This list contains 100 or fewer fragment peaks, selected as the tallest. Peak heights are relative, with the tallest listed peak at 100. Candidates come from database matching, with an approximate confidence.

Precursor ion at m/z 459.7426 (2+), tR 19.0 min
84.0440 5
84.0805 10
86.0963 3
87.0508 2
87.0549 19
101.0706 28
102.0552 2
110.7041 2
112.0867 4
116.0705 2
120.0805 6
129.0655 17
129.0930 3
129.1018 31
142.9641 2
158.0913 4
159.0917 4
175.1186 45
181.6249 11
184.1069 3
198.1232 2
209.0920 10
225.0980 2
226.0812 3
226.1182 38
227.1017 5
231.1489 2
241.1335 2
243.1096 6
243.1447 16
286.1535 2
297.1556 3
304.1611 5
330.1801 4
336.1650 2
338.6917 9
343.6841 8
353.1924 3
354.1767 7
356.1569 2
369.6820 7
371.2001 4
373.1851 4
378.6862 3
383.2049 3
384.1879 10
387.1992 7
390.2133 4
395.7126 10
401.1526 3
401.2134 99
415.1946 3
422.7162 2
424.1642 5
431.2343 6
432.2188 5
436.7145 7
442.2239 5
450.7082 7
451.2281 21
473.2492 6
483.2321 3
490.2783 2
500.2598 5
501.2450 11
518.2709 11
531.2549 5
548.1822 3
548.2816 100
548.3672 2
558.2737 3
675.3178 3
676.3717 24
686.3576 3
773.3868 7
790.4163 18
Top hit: GANKFPER
Certainty: 0.99
Also possible: none close
Formula: C40H63N13O12 | Calculated monoisotopic mass: 917.4719 Da | Precursor mass error: -1.4 ppm | Bond coverage: 7 of 7 | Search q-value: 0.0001 | Cleavage: one end was not made by the enzyme
Annotation: 84.0440 -> imm E-H2O | 84.0805 -> imm K-NH3 | 87.0549 -> imm N | 101.0706 -> a2 | 102.0552 -> imm E | 112.0867 -> imm R-NH3 | 120.0805 -> imm F | 129.0655 -> b2 | 158.0913 -> y1-NH3 | 175.1186 -> y1 | 209.0920 -> internal PE-H2O | 225.0980 -> b3-H2O | 226.0812 -> b3-NH3 | 227.1017 -> internal PE | 243.1096 -> b3 | 243.1447 -> internal NK | 286.1535 -> y2-H2O | 304.1611 -> y2 | 330.1801 -> y5-NH3^2 | 338.6917 -> y5^2 | 353.1924 -> b4-H2O | 354.1767 -> b4-NH3 | 371.2001 -> b4 | 383.2049 -> y3-H2O | 384.1879 -> y3-NH3 | 387.1992 -> y6-NH3^2 | 390.2133 -> internal NKF | 395.7126 -> y6^2 | 401.2134 -> y3 | 422.7162 -> y7-NH3^2 | 431.2343 -> y7^2 | 451.2281 -> precursor-NH3^2 | 490.2783 -> a5 | 500.2598 -> b5-H2O | 501.2450 -> b5-NH3 | 518.2709 -> b5 | 531.2549 -> y4-NH3 | 548.2816 -> y4 | 676.3717 -> y5 | 773.3868 -> y6-NH3 | 790.4163 -> y6

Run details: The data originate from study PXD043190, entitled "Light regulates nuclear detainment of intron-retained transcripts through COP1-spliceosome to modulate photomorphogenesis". Organism(s): Arabidopsis thaliana. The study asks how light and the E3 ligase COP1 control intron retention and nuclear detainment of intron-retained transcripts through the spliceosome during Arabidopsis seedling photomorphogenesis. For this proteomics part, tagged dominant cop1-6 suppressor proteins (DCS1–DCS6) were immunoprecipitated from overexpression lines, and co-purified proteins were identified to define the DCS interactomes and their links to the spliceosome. Experimental condition: genotype: DCS3 overexpression (HA tag); treatment: immunoprecipitation bait DCS3 (HA tag). Peptides were produced with trypsin as the protease. Fragment spectra were generated by HCD and measured on Orbitrap Fusion.